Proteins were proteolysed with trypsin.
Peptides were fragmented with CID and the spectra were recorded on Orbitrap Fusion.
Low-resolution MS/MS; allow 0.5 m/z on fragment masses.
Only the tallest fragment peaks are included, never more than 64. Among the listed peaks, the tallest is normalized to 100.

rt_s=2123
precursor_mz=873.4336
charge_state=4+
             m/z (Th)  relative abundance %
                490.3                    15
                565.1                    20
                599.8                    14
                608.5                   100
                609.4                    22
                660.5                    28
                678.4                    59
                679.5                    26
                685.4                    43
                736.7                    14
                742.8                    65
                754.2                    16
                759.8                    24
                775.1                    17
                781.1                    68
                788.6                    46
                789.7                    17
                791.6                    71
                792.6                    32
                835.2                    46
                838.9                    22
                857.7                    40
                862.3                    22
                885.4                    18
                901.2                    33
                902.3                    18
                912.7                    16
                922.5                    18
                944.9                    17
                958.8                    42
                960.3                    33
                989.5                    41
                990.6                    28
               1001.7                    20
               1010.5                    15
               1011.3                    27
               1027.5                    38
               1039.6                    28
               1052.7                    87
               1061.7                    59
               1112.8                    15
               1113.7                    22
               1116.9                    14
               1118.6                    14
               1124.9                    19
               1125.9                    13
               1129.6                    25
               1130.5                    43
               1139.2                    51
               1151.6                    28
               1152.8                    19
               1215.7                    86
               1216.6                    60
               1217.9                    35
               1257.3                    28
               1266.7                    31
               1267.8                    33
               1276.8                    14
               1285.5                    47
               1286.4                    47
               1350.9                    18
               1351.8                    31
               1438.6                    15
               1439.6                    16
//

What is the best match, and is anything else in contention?
[TMT6plex]-ATYLIMGGDDGDHFTITTHPESNQGILTTR, firm

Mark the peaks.
490.3 is y4 | 660.5 is y6 +GI | 788.6 is y7 +Q | 989.5 is y9 +SN | 1118.6 is y10 +E | 1215.7 is y11 +P | 608.5 is y11++ | 958.8 is y17++ | 685.4 is y18+++ +H | 742.8 is y20+++ +GD | 781.1 is y21+++ +D | 1285.5 is y24++ +GGD | 1350.9 is y25++ +M | 901.2 is y25+++ | 678.4 is b4 | 791.6 is b5 +I | 922.5 is b6 +M | 1151.6 is b9 +GGD | 1266.7 is b10 +D | 1438.6 is b12 +GD | 862.3 is b14++ +HF | 912.7 is b15++ +T | 759.8 is b19+++ | 1129.6 is b19-H2O++ | 885.4 is y16++ or y8-NH3 | 679.5 is b4 isotope | 789.7 is y7 isotope | 792.6 is b5 isotope | 990.6 is y9 isotope | 1152.8 is b9 isotope | 1216.6 is y11 isotope | 1439.6 is b12 isotope

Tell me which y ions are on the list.
y4, y6, y7, y9, y10, y11, y17, y18, y20, y21, y24 and y25.